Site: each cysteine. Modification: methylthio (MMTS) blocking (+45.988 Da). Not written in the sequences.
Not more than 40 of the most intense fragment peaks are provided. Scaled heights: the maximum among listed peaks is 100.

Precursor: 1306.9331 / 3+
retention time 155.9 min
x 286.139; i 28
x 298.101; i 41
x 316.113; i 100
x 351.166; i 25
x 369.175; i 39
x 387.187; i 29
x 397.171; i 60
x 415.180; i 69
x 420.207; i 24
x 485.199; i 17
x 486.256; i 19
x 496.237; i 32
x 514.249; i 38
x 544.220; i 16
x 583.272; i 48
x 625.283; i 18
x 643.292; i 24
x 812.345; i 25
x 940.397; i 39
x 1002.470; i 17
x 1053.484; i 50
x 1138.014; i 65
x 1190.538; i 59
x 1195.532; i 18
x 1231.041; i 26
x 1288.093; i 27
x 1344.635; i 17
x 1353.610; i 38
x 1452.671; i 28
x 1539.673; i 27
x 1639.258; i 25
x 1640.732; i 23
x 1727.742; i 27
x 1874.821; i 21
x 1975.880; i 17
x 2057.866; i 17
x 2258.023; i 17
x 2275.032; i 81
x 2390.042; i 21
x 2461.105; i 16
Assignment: EGEVVESGTQSELLADPTTTFSTWYHLQNDYSDAK [0.99]
Chemical formula: C171H252N42O64 | Monoisotopic mass: 3917.7756 Da | Matched intensity: 83% | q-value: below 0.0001 | Protein match: Alpha-factor-transporting ATPase (STE6, P12866) | Location: 578-612 | Taxon: Saccharomyces cerevisiae | Observed mass: 3917.777 Da | Residues the ladder does not order: E1-E3, S7-L14, P17-T19, N29-D30, S32-K35
Fragment ions:
x 286.139; i 28; ion internal-GEV
x 298.101; i 41; ion b3-H2O
x 316.113; i 100; ion b3
x 351.166; i 25; ion unassigned
x 369.175; i 39; ion unassigned
x 387.187; i 29; ion a4
x 397.171; i 60; ion b4-H2O
x 415.180; i 69; ion b4
x 420.207; i 24; ion y4
x 485.199; i 17; ion unassigned
x 486.256; i 19; ion a5
x 496.237; i 32; ion b5-H2O
x 514.249; i 38; ion b5
x 544.220; i 16; ion unassigned
x 583.272; i 48; ion y5
x 625.283; i 18; ion b6-H2O
x 643.292; i 24; ion b6
x 812.345; i 25; ion y7
x 940.397; i 39; ion y8
x 1002.470; i 17; ion unassigned
x 1053.484; i 50; ion y9
x 1138.014; i 65; ion y19++
x 1190.538; i 59; ion y10
x 1195.532; i 18; ion y20++
x 1231.041; i 26; ion y21++
x 1288.093; i 27; ion unassigned
x 1344.635; i 17; ion unassigned
x 1353.610; i 38; ion y11
x 1452.671; i 28; ion unassigned
x 1539.673; i 27; ion y12
x 1639.258; i 25; ion unassigned
x 1640.732; i 23; ion y13
x 1727.742; i 27; ion y14
x 1874.821; i 21; ion y15
x 1975.880; i 17; ion y16
x 2057.866; i 17; ion unassigned
x 2258.023; i 17; ion y19-NH3
x 2275.032; i 81; ion y19
x 2390.042; i 21; ion y20
x 2461.105; i 16; ion y21

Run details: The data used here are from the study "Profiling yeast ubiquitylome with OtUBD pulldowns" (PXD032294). organism=Saccharomyces cerevisiae. Digestion enzyme: trypsin. Spectra from Q Exactive.